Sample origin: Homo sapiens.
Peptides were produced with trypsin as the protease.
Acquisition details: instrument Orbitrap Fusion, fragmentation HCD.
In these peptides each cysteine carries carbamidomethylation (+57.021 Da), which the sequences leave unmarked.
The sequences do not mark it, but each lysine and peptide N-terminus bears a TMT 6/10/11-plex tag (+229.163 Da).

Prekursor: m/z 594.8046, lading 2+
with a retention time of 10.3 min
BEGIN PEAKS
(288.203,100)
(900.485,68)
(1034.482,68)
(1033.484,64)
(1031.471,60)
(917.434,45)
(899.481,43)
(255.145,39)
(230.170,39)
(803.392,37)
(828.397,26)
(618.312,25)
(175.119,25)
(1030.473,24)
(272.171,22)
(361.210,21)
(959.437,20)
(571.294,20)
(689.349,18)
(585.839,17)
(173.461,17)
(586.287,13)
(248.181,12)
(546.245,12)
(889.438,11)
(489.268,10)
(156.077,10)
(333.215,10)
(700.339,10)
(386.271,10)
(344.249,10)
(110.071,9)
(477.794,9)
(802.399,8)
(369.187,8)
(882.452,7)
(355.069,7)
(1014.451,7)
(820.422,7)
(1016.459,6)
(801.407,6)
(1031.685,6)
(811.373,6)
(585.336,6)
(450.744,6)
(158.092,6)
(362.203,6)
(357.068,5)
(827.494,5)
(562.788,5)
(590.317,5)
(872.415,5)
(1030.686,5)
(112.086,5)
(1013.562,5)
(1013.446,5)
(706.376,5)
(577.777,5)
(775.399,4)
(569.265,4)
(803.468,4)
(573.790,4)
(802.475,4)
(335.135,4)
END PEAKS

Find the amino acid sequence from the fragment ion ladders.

The precursor appears at m/z 594.8046 with charge 2+; its neutral mass is 1187.595 Da.

y series from the C-terminal end, starting value H2O + H+ (19.018):
y1 175.119: +156.101 = R
y2 272.171: +97.052 = P
y? 571.294: +299.123 = residues not identified by this step
y? 700.339: +129.045 = E
y? 828.397: +128.058 = Q
From the last y ion up to MH+: 360.20 = M with the terminal +229.16

b ions read from the N-terminal end; the starting point is a proton (1.007):
b1 361.210: +360.203 = M with the terminal +229.16
b2 489.268: +128.058 = Q
b3 618.312: +129.044 = E
b4 689.349: +71.037 = A
b5 803.392: +114.043 = N
b6 917.434: +114.042 = N
Going from the last b ion to the whole peptide (MH+ minus water): 253.16 = a gap (could be P + R, in either order)

With a calculated mass of 1187.592 Da, MQEANNPR is the matched peptide.

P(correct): 0.99
Fragment ions: 112.086 imm R-NH3, 158.092 y(1)-NH3, 175.119 y(1), 230.170 tag ion, 255.145 y(2)-NH3, 272.171 y(2), 333.215 a(1), 361.210 b(1), 369.187 y(3)-NH3, 489.268 b(2), 571.294 y(5), 586.287 parent-NH3++, 590.317 a(3), 618.312 b(3), 689.349 b(4), 700.339 y(6), 775.399 a(5), 803.392 b(5), 811.373 y(7)-NH3, 828.397 y(7), 889.438 a(6), 917.434 b(6)